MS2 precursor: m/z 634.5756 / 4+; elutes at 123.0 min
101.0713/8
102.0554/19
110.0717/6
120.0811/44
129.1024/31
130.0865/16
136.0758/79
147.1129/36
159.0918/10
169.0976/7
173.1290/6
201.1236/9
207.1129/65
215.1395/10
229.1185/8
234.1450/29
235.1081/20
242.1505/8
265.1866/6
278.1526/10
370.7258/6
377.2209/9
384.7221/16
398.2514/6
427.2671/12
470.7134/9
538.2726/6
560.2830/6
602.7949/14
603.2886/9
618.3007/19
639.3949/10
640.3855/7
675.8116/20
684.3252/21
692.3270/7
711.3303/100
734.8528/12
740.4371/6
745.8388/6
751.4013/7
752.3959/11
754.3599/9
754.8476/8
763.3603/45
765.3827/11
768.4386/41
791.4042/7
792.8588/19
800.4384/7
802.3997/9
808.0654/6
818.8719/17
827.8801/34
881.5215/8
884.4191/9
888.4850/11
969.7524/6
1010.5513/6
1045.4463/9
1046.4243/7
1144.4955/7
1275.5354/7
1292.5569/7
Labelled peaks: 101.07: imm(Q), 102.06: imm(E), 129.10: y1-18, 130.09: y1-17, 136.08: imm(Y), 147.11: y1, 234.15: y2, 242.15: b2, 278.15: y7^3+, 384.72: b6^2+, 398.25: b3, 538.27: y9^2+, 602.79: y10^2+, 639.39: b5, 675.81: y11-17^2+, 684.33: y11^2+, 734.85: y12^2+, 740.44: a6, 754.36: y13-18^2+, 754.85: y13-17^2+, 763.36: y13^2+, 765.38: y19^3+, 768.44: b6, 808.07: y20^3+, 818.87: y14-18^2+, 827.88: y14^2+, 881.52: b7, 884.42: y15^2+
Possible peptides:
1. LQRLQELEGTYEENERALESK (secure, 99%)
Theoretical neutral mass: 2534.2613 Da
Precursor mass error: +4.7 ppm
Explained intensity: 51%
Backbone bonds with an ion: 14 of 20
Source protein: Laminin subunit beta-2 (LAMB2, P55268)
Neutral mass: 2534.273 Da
Stretches of unproven order: L4-Q5, E13-N14, E15-E19

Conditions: The origin of the sample is Homo sapiens. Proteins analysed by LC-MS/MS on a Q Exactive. Experimental condition: method: Q Exactive, LC-MS/MS. Peptides were produced with trypsin as the protease. Fragmented using HCD.